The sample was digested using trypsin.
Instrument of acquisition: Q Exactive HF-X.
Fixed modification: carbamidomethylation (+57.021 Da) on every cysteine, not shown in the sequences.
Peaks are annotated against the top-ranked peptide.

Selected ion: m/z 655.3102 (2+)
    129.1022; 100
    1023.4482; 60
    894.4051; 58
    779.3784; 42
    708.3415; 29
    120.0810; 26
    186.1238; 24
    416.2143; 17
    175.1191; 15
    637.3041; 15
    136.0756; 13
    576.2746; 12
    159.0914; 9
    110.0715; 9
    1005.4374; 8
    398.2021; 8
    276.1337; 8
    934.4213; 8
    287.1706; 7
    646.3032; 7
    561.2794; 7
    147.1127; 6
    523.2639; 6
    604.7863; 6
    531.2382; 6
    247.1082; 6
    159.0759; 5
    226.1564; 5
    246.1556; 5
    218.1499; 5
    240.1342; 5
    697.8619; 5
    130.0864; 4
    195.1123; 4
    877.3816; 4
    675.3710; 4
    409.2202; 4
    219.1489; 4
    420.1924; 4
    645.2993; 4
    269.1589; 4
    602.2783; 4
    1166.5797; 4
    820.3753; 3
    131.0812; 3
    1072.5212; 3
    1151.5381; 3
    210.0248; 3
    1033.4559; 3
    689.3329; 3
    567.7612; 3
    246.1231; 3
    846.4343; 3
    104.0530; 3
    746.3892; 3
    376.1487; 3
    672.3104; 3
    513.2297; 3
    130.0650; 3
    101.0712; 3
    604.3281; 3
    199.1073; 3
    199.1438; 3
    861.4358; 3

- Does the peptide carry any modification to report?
  Negative.

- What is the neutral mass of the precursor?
  It comes to 1308.606 Da, via (m/z − 1.00728) × 2.

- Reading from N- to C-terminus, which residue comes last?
  Residue: arginine (R).

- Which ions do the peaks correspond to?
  {"a(2)": 131.08, "imm Y": 136.08, "b(2)": 159.08, "y(1)": 175.12, "int. GK": 186.12, "y(2)": 246.16, "b(3)-18": 269.16, "b(3)": 287.17, "b(4)-18": 398.20, "y(3)": 409.22, "b(4)": 416.21, "b(5)-18": 513.23, "y(4)": 523.26, "b(5)": 531.24, "y(10)-17^2+": 567.76, "y(10)^2+": 576.27, "b(6)": 602.28, "y(11)^2+": 604.79, "y(5)": 637.30, "prec-18^2+": 646.30, "y(6)": 708.34, "y(7)": 779.38, "y(8)-17": 877.38, "y(8)": 894.41, "y(9)-18": 1005.44, "y(9)": 1023.45, "y(10)": 1151.54}

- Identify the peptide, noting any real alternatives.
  {"TGKEDAANNYAR": 0.99}

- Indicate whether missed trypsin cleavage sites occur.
  Cleavage was missed after K3, for a total of 1.

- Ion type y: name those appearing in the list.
  y1, y2, y3, y4, y5, y6, y7, y8, y9, y10 and y11.

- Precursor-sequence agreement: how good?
  The mass error is 0.0 ppm, as the calculated m/z is 655.3102.